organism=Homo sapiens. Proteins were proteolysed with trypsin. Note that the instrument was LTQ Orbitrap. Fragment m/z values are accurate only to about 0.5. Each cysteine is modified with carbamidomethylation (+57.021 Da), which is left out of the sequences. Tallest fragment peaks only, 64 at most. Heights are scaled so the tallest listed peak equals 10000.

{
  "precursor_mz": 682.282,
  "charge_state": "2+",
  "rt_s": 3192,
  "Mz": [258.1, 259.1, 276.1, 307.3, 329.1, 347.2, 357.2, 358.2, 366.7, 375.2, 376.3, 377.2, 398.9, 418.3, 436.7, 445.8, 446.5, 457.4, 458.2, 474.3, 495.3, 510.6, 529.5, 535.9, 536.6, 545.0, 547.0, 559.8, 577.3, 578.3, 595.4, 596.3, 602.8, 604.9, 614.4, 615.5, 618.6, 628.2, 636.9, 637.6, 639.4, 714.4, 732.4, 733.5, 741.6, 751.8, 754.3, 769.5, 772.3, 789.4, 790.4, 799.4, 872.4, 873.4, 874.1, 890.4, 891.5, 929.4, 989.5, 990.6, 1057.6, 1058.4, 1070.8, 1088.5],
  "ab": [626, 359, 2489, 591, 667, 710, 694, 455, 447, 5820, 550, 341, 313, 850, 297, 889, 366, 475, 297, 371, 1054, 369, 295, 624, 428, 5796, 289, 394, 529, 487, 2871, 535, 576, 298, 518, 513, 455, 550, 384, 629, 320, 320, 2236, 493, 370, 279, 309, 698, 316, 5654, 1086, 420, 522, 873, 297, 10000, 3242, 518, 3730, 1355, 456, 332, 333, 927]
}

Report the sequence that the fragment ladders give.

Precursor (2+) at m/z 682.282: neutral mass 1362.549 Da.

We read the y series from the C-terminus, starting from water plus a proton (19.018):
y2 307.3: +288.3 = perhaps C(+57.02) + K/Q (order unknown)
y4 595.4: +288.1 = perhaps C(+57.02) + K/Q (order unknown)
y5 732.4: +137.0 = H
y6 789.4: +57.0 = G
y7 890.4: +101.0 = T
y8 989.5: +99.1 = V
y9 1088.5: +99.0 = V
Delta mass, final y ion to intact peptide (MH+): 275.1 = perhaps C(+57.02) + D, or F + K/Q, or K/Q + M(+15.99) (order unknown)

We read the b series from the N-terminus, starting from a proton (1.007):
b2 276.1: +275.1 = perhaps C(+57.02) + D, or F + K/Q, or K/Q + M(+15.99) (order unknown)
b3 375.2: +99.1 = V
b4 474.3: +99.1 = V
b(n) 769.5: +295.2 = a gap of unknown composition
b(n) 929.4: +159.9 = C(+57.02)
b(n) 1057.6: +128.2 = K/Q
Going from the last b ion to the whole peptide (MH+ minus water): 287.9 = perhaps C(+57.02) + K/Q (order unknown)

Together the steps give [275.1 Da]VVTGHC(K/Q)[288.3 Da], with each open stretch written as its mass.

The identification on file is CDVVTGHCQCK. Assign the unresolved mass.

C(cam)D weighs 275.058, for the gap of 275.1.
C(cam)K weighs 288.126, for the gap of 288.3.
Its calculated mass is 1362.548 Da, and the precursor gives 1362.549.

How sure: 0.99
Assignments:
b2-H2O 258.1
b2 276.1
y2 307.3
a3 347.2
b3-H2O 357.2
b3 375.2
b3+i 376.3
y3-NH3 418.3
y7^2 445.8
b4 474.3
y8^2 495.3
y9^2 545.0
y4-H2O 577.3
y4 595.4
y4+i 596.3
b6-H2O 614.4
y5 732.4
y5+i 733.5
b7 769.5
y6-NH3 772.3
y6 789.4
y6+i 790.4
y7-H2O 872.4
y7-NH3 873.4
y7 890.4
y7+i 891.5
b8 929.4
y8 989.5
y8+i 990.6
b9 1057.6
y9 1088.5